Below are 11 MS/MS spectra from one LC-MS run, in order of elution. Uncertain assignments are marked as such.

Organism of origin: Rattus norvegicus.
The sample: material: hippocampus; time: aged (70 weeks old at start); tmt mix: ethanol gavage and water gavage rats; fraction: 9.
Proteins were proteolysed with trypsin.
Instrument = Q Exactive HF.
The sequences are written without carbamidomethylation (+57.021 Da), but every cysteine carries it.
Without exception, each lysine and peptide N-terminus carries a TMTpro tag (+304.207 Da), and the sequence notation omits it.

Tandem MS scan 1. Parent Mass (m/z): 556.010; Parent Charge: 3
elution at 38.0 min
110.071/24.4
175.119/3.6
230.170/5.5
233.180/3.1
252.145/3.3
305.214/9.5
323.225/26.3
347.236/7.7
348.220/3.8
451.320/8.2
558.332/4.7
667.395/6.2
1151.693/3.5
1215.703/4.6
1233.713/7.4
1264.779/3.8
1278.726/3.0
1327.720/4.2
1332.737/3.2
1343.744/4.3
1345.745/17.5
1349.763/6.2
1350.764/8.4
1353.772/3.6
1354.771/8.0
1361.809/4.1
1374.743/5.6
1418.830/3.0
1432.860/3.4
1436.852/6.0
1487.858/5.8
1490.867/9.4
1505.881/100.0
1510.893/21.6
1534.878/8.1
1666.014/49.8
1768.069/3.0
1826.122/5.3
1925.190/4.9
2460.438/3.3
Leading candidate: NRPLTLSEK, very weak
Assigned peaks: 305.214: intact tag, 451.320: y1, 558.332: b2-NH3, 667.395: y3, 1215.703: b8, 1666.014: prec

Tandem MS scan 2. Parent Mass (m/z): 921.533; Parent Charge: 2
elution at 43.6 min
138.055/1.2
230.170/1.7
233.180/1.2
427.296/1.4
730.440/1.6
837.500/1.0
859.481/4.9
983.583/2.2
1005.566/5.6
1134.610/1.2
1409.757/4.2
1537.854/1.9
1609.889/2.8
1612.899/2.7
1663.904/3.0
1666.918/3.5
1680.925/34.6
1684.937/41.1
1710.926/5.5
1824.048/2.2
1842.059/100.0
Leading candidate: KMDELGSK plus a sodium ion in place of a proton (+21.982 Da), site not determined, weak
Assigned peaks: 859.481: y5, 983.583: b3, 1134.610: b4, 1842.059: prec

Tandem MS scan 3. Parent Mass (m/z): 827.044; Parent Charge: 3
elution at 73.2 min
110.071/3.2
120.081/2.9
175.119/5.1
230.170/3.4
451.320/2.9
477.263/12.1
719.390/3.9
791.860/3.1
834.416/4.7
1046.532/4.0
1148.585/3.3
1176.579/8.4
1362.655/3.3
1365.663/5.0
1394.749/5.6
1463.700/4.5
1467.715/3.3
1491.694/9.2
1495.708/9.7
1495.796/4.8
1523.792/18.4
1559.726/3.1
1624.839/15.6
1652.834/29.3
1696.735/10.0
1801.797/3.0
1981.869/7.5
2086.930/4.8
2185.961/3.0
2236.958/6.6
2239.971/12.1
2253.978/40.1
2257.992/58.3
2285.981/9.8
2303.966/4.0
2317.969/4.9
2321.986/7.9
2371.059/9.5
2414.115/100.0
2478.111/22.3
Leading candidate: ELGDDCNFGPALGEVGEAM(ox)R plus a sodium ion in place of a proton (+21.982 Da), site not determined, weak
Assigned peaks: 120.081: imm(F), 175.119: y1, 719.390: b4, 834.416: b5, 1696.735: y16-CH4SO, 1801.797: b14, 1981.869: y19-CH4SO, 2086.930: b17

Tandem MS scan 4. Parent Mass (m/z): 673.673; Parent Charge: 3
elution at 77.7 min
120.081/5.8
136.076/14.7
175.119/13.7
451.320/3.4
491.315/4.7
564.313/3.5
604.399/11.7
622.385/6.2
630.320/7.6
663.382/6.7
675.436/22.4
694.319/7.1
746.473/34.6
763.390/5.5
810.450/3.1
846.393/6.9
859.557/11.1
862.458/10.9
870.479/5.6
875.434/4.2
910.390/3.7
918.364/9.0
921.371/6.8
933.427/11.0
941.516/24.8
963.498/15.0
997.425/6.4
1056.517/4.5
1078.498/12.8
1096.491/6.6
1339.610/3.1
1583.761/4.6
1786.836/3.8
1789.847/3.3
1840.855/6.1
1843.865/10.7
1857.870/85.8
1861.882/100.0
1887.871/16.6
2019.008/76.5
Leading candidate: MGAVFMDAPVSGGVGAAR + a sodium ion in place of a proton (+21.982 Da) (site open), weak
Assigned peaks: 120.081: imm(F), 175.119: y1, 564.313: b3, 663.382: b4, 810.450: b5, 870.479: y10, 941.516: y11, 1078.498: b7, 1339.610: y14-NH3, 1583.761: y17, 2019.008: prec

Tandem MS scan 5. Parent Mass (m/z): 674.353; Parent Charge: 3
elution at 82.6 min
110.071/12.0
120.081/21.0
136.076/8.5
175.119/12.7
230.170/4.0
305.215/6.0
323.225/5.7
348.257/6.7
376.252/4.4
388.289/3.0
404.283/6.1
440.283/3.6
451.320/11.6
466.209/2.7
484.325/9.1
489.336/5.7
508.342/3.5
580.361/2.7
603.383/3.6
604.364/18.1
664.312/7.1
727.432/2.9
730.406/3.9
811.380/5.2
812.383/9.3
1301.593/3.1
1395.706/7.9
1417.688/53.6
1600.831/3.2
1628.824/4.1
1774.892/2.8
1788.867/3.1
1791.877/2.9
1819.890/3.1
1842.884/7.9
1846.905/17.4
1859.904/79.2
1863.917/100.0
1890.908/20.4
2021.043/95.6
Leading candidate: ALDVGSGSGILTACFAR with a sodium ion in place of a proton (+21.982 Da) (unlocalised), weak
Assigned peaks: 120.081: imm(F), 175.119: y1, 305.215: intact tag, 348.257: a1, 376.252: b1, 489.336: b2, 1395.706: y14, 1600.831: a14, 1628.824: b14, 2021.043: prec

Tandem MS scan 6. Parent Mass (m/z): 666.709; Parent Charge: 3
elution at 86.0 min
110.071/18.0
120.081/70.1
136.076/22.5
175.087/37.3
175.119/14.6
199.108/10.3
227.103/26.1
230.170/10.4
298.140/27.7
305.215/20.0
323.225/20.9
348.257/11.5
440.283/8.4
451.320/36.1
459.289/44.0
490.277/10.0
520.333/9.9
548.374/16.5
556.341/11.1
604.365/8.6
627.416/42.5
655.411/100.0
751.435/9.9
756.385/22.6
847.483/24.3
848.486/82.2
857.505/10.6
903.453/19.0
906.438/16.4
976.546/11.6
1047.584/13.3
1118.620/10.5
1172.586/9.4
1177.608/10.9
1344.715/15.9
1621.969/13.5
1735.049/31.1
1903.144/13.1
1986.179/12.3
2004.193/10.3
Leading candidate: PGPVPEAAQPFLFAPR, strong
Elemental formula: C89[13C]7H145N21[15N]2O23 | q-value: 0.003
Assigned peaks: 120.081: imm(F), 175.119: y1, 298.140: internal PEA, 305.215: intact tag, 459.289: b2, 490.277: y4, 556.341: b3, 627.416: a4, 655.411: b4, 847.483: y7

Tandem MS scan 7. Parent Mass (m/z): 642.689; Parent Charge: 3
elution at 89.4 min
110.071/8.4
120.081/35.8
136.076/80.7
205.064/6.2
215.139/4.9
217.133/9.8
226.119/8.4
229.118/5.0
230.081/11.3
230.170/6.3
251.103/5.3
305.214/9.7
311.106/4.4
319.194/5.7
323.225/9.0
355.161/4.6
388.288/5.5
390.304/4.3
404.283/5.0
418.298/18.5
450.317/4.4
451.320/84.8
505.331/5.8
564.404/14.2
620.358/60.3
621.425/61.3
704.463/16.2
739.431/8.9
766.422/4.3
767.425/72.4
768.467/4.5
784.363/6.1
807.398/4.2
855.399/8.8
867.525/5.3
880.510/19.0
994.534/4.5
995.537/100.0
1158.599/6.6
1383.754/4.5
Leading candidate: ISDFLDYM(ox)GIK, very strong
Elemental formula: C76[13C]14H142N14[15N]4O25S | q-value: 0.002 | Termini: one end was not made by the enzyme
Assigned peaks: 120.081: imm(F), 136.076: imm(Y), 205.064: internal M(ox)G, 229.118: internal LD, 305.214: intact tag, 311.106: internal YM(ox), 390.304: a1, 418.298: b1, 451.320: y1, 505.331: b2, 564.404: y2, 620.358: b3, 621.425: y3, 704.463: y4-CH4SO, 739.431: a4, 767.425: b4, 768.467: y4, 867.525: y5-CH4SO, 880.510: b5, 995.537: b6, 1158.599: b7

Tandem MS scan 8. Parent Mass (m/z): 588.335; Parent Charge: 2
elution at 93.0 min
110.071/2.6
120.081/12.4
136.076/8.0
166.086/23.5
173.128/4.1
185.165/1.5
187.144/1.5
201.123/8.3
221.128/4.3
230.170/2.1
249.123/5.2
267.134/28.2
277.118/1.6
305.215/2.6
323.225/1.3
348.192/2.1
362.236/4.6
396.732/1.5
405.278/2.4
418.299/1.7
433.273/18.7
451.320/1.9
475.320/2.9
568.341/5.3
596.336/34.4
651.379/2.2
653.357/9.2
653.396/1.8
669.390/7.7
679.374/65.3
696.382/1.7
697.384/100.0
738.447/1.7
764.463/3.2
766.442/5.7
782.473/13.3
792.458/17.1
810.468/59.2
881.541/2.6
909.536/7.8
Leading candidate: GAYTLVTF, very strong
Elemental formula: C50[13C]7H87N9[15N]2O15 | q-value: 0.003 | Termini: one end was not made by the enzyme
Assigned peaks: 120.081: imm(F), 136.076: imm(Y), 166.086: y1, 173.128: internal VT-CO, 201.123: internal VT, 249.123: y2-H2O, 267.134: y2, 305.215: intact tag, 348.192: y3-H2O, 362.236: b1, 405.278: a2, 433.273: b2, 568.341: a3, 596.336: b3, 669.390: a4, 679.374: b4-H2O, 697.384: b4, 782.473: a5, 792.458: b5-H2O, 810.468: b5, 881.541: a6, 909.536: b6

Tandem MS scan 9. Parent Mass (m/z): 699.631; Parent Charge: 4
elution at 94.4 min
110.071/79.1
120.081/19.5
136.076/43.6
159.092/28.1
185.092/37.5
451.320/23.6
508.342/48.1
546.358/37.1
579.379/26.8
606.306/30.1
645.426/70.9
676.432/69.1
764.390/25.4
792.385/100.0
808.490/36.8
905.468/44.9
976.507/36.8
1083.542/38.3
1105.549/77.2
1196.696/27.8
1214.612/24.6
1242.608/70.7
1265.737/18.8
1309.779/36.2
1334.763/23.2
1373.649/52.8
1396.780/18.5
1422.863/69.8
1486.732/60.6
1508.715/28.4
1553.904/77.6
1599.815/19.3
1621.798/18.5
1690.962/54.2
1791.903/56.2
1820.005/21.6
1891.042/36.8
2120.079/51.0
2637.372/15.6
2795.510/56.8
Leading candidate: no confident match

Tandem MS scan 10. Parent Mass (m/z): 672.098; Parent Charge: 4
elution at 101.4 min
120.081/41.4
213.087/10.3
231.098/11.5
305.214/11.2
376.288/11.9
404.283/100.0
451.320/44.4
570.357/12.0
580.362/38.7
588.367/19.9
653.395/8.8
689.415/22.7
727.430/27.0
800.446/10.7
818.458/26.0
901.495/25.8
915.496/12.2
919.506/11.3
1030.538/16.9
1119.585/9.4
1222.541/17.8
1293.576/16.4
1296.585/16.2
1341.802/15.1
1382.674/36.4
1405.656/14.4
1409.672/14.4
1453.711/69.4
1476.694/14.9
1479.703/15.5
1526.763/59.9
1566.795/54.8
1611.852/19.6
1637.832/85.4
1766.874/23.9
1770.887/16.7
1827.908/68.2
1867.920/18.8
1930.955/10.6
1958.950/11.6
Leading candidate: no confident match

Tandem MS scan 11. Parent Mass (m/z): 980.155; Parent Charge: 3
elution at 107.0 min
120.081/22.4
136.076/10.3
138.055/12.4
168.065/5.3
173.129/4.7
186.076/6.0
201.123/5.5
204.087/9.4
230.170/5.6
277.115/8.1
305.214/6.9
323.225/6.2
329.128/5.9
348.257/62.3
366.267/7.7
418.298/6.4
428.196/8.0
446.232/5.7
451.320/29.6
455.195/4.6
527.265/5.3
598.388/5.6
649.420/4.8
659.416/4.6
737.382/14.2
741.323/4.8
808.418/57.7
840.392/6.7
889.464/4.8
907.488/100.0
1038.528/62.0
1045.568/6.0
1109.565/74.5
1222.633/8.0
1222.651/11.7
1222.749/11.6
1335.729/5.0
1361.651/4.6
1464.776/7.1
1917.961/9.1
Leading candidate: M(ox)GVEAVMALLEGTPDTPACVVSLSGN, strong
Elemental formula: C118[13C]7H209N29[15N]2O43S3 | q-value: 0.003 | Termini: one end was not made by the enzyme
Assigned peaks: 173.129: internal SL-CO, 201.123: internal SL, 277.115: y3, 305.214: intact tag, 329.128: internal PAC, 428.196: internal PACV, 527.265: internal PACVV, 737.382: b4, 808.418: b5, 907.488: b6, 1038.528: b7, 1045.568: b8-CH4SO, 1109.565: b8, 1222.651: b9, 1335.729: b10, 1464.776: b11, 1917.961: b16-H2O